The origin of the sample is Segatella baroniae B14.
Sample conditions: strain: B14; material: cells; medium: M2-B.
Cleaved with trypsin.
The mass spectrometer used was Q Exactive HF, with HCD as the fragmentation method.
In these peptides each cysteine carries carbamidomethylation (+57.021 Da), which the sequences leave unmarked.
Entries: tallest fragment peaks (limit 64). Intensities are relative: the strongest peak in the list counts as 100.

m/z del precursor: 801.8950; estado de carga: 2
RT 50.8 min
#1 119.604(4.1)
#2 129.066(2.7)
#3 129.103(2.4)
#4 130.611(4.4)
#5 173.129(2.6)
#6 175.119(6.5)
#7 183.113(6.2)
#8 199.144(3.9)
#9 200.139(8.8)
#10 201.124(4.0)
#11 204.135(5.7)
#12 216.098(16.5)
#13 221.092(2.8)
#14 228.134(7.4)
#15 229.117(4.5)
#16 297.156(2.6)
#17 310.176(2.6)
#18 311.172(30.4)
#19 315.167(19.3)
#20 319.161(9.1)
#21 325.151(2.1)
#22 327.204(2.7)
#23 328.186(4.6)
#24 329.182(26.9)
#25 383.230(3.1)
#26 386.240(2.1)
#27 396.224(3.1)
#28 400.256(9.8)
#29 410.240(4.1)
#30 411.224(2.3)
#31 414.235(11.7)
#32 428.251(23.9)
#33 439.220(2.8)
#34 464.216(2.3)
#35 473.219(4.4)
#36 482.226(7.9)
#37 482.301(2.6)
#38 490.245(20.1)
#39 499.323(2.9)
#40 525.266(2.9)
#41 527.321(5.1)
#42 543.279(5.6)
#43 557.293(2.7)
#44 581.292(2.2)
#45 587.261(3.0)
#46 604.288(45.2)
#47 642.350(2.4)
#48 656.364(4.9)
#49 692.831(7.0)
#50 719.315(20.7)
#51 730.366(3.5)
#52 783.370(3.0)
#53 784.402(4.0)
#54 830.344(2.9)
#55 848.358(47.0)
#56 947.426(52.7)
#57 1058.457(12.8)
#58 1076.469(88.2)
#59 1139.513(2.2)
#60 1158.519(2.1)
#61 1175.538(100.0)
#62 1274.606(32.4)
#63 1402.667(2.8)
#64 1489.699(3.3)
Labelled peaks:
ion	m/z
y1 +R	175.119
y4 +PSM	490.245
y5 +N	604.288
y6 +D	719.315
y7 +E	848.358
y8 +V	947.426
y9 +E	1076.469
y10 +V	1175.538
y11 +V	1274.606
y12 +Q	1402.667
y13 +S	1489.699
b2 +IS	201.124
b3 +Q	329.182
b4 +V	428.251
b5 +V	527.321
b6 +E	656.364
y4-NH3	473.219
y5-NH3	587.261
y7-H2O	830.344
y9-H2O	1058.457
y10-NH3	1158.519
y12-H2O(2+)	692.831
b2-H2O	183.113
b3-H2O	311.172
b4-H2O	410.240
b4-NH3	411.224
a2	173.129
a4	400.256
a5	499.323
internal VV	199.144
internal QV-CO	200.139
internal SQ	216.098
internal QV	228.134
internal VE	229.117
internal SQV-H2O	297.156
internal VVE-H2O	310.176
internal SQV	315.167
internal QVV	327.204
internal VVE	328.186
internal SQVV	414.235
Shortlist:
- ISQVVEVEDNPSMR (prob. 99%)
Elemental formula: C66H111N19O25S
Precursor mass error: +2.2 ppm
Explained intensity: 88%
Backbone bonds with an ion: 11 of 13
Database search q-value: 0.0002
Taxon: Segatella baroniae
Neutral mass: 1601.775 Da
Order not fixed by the main ion series: P11-M13